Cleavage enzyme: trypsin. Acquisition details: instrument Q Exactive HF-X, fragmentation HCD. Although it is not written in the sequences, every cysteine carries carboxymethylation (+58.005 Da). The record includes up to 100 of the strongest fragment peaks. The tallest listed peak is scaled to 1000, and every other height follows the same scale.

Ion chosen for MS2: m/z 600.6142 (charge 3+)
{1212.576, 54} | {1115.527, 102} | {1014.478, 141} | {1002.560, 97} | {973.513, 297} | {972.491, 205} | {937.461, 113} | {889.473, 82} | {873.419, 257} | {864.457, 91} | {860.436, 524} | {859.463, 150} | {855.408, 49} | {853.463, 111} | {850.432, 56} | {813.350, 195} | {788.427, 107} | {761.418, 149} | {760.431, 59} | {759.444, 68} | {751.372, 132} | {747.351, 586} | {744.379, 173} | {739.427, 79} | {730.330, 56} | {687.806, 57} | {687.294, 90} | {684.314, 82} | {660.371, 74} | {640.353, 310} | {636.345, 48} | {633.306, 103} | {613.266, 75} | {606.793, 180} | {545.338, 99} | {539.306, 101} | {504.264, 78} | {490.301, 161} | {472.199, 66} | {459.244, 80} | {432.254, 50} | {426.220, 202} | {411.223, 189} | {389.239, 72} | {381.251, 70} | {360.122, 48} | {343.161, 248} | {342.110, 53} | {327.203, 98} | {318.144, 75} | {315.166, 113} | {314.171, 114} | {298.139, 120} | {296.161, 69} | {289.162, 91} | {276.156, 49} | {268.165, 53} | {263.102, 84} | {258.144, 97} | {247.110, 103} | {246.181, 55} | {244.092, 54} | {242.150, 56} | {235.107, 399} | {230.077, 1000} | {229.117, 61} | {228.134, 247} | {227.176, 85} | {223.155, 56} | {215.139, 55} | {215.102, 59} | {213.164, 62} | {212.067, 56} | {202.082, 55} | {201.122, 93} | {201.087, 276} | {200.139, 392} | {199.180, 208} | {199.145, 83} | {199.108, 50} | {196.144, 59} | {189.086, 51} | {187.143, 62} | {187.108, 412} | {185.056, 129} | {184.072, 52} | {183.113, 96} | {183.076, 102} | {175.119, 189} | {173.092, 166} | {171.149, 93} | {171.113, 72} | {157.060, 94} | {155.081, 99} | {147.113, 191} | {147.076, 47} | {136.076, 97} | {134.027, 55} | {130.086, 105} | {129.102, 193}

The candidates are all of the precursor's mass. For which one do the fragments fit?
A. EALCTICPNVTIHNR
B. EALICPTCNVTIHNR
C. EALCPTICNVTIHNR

Candidate B. Match counts for b and y ions: 9 for A, 14 for B and 10 for C.

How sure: fairly confident
Fragment annotation:
640.353 y5
201.087 b2
426.220 y3
175.119 y1
606.793 y10²⁺
173.092 a2
1014.478 y8
314.171 b3
315.166 internal-NVT
853.463 y7
1115.527 y9
183.076 b2-H2O
539.306 y4
289.162 y2
687.294 y11²⁺
739.427 y6
296.161 b3-H2O
1212.576 y10
342.110 internal-CPT-H2O
360.122 internal-CPT